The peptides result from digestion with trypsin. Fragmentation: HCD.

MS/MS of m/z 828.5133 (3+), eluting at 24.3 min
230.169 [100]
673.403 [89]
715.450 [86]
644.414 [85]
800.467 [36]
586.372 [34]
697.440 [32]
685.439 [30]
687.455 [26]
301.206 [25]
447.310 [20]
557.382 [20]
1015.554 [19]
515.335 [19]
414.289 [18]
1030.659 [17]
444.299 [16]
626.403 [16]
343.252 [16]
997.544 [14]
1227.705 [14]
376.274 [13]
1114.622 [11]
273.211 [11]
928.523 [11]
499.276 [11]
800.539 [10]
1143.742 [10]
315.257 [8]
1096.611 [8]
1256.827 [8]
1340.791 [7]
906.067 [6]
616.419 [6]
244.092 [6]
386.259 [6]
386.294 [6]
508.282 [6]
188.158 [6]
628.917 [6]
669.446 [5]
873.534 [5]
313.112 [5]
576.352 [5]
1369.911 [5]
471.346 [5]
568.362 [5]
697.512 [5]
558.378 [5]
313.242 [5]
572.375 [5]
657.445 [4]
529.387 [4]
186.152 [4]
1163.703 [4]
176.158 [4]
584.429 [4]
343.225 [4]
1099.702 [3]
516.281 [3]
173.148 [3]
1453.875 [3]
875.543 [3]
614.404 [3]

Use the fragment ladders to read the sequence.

Charge 3+ and m/z 828.5133 put the neutral mass of the precursor at 2482.518 Da.

y series, reading in from the C-terminus, initial value water plus a proton (19.018):
y1 376.274: +357.256 = K(+229.16)
y2 447.310: +71.036 = A
y3 576.352: +129.042 = E
y4 673.403: +97.051 = P
y5 1030.659: +357.256 = K(+229.16)
y6 1143.742: +113.083 = L/I
y7 1256.827: +113.085 = L/I
y8 1369.911: +113.084 = L/I
Step from the last y ion to MH+: 1113.61 = residues left unassigned

Reading the b ions from the N-terminus, with a proton (1.007) as the start:
b1 301.206: +300.199 = A with the terminal +229.16
b2 414.289: +113.083 = L/I
b3 515.335: +101.046 = T
b4 586.372: +71.037 = A
b5 685.439: +99.067 = V
b6 800.467: +115.028 = D
b7 928.523: +128.056 = Q
b8 1015.554: +87.031 = S
b9 1114.622: +99.068 = V
b10 1227.705: +113.083 = L/I
b11 1340.791: +113.086 = L/I
b12 1453.875: +113.084 = L/I

Sequence matched: [TMT6plex]-ALTAVDQSVLLLK[TMT6plex]PEAK[TMT6plex] (theoretical mass 2482.534 Da). The mass differences alone cannot distinguish L from I.

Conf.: 99%
Fragment assignments: [(376.274, "y1+"), (447.310, "y2+"), (576.352, "y3+"), (673.403, "y4+"), (1030.659, "y5+"), (1143.742, "y6+"), (572.375, "y6++"), (1256.827, "y7+"), (628.917, "y7++"), (1369.911, "y8+"), (301.206, "b1+"), (414.289, "b2+"), (515.335, "b3+"), (586.372, "b4+"), (685.439, "b5+"), (800.467, "b6+"), (928.523, "b7+"), (1015.554, "b8+"), (1114.622, "b9+"), (1227.705, "b10+"), (1340.791, "b11+"), (1453.875, "b12+"), (906.067, "b13++"), (568.362, "b4-H2O+"), (997.544, "b8-H2O+"), (1096.611, "b9-H2O+"), (273.211, "a1+"), (386.294, "a2+"), (558.378, "a4+"), (657.445, "a5+"), (244.092, "DQ internal"), (471.346, "LK[TMT6plex] internal"), (584.429, "LLK[TMT6plex] internal"), (697.440, "LK[TMT6plex]PE internal"), (697.512, "LLLK[TMT6plex] internal"), (230.169, "tag ion")]